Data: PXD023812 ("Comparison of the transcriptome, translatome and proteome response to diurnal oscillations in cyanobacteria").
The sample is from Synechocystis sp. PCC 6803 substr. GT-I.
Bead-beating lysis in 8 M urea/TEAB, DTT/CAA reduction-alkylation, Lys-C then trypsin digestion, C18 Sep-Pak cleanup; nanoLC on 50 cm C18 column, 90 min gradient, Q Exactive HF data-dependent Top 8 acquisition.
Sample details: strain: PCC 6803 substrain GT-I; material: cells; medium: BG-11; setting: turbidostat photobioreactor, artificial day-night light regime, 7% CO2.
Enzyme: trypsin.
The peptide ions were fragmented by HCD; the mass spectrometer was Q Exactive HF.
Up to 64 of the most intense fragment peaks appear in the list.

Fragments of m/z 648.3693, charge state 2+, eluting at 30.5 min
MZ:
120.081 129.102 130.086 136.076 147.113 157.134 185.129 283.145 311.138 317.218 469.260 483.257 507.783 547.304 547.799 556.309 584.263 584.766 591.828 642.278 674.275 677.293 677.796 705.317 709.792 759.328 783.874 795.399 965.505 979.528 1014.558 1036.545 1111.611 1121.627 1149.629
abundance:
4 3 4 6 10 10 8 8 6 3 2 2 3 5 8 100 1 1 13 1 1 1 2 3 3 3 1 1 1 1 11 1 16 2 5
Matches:
  IAPPDRLSEGLK, probability 0.99
Modifications: none | Formula: C57H98N16O18 | Monoisotopic mass: 1294.7245 Da | Precursor error: -0.3 ppm | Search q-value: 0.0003 | Protein match: Cytochrome f (petA, P26287) | Residues: 128-139 | Protein's organism: Synechocystis sp. | Observed mass: 1294.724 Da | Order taken from the database: P4-E9
Marked peaks: 556.309 [y10 2+] | 1111.611 [y10] | 591.828 [y11 2+] | 1014.558 [y9] | 147.113 [y1] | 157.134 [a2] | 185.129 [b2] | 547.799 [y10-NH3 2+] | 547.304 [y10-H2O 2+] | 1149.629 [b11] | 130.086 [y1-NH3] | 317.218 [y3] | 507.783 [y9 2+] | 129.102 [y1-H2O] | 1121.627 [a11] | 1036.545 [b10] | 979.528 [b9]